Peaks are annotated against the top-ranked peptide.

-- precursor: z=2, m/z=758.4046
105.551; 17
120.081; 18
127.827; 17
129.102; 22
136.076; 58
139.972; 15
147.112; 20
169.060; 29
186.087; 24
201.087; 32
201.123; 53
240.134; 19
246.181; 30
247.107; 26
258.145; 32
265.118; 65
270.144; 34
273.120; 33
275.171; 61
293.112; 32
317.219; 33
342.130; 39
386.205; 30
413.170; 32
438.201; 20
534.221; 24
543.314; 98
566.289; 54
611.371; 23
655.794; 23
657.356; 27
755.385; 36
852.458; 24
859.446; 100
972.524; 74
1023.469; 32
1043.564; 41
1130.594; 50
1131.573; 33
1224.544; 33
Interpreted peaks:
y1 +K: 147.112
y2 +V: 246.181
y3 +A: 317.219
y5 +PE: 543.314
y8 +STQ: 859.446
y9 +I: 972.524
y10 +A: 1043.564
y11 +S: 1130.594
b2 +LS: 201.123
b3 +G: 258.145
b4 +Q: 386.205
b7 +SAI: 657.356
y1-H2O: 129.102
y7-NH3: 755.385
b3-H2O: 240.134
internal-GQ: 186.087
internal-EA: 201.087
internal-SGQ: 273.120
Assignment: LSGQSAISTQPEAVK
Est. probability: 0.99
Modifications: none; Formula: C64H110N18O24; Explained intensity: 52%; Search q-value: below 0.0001; From protein: Microtubule-actin cross-linking factor 1, isoforms 1/2/3/4 (Macf1, Q9QXZ0); Neutral mass: 1514.795 Da; Order not fixed by the main ion series: L1-S2, S8-Q10, P11-E12

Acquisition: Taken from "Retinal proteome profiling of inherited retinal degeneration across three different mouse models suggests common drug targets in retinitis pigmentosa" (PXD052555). The sample is from Mus musculus. Sample details: material: retina; genotype: Pde6b rd10 homozygous; health: retinitis pigmentosa model; time: postnatal day 38; setting: dark rearing to postnatal day 28, then cyclic light rearing for 9 days; sex: male. The protease here was trypsin. The instrument in this experiment was Q Exactive; ions were fragmented by HCD.